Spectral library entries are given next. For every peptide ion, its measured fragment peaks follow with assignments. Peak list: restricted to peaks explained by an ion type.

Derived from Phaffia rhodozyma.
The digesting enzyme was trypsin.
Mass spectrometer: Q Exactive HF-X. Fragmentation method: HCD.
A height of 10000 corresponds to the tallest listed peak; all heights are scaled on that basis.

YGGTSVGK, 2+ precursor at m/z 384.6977
moz: 605.325; intensity: 5098; assignment: y7
moz: 587.315; intensity: 336; assignment: y7-H2O
moz: 548.302; intensity: 1333; assignment: y6
moz: 491.283; intensity: 207; assignment: y5
moz: 466.189; intensity: 224; assignment: b5
moz: 390.233; intensity: 551; assignment: y4
moz: 303.202; intensity: 564; assignment: y3
moz: 221.093; intensity: 988; assignment: b2
moz: 216.098; intensity: 347; assignment: internal GGT
moz: 204.134; intensity: 1510; assignment: y2
moz: 193.097; intensity: 793; assignment: a2
moz: 186.124; intensity: 373; assignment: y2-H2O
moz: 147.113; intensity: 972; assignment: y1
moz: 136.076; intensity: 10000; assignment: imm(Y)
moz: 130.086; intensity: 540; assignment: y1-NH3
moz: 129.102; intensity: 2678; assignment: y1-H2O
Conf.: near certain, 99%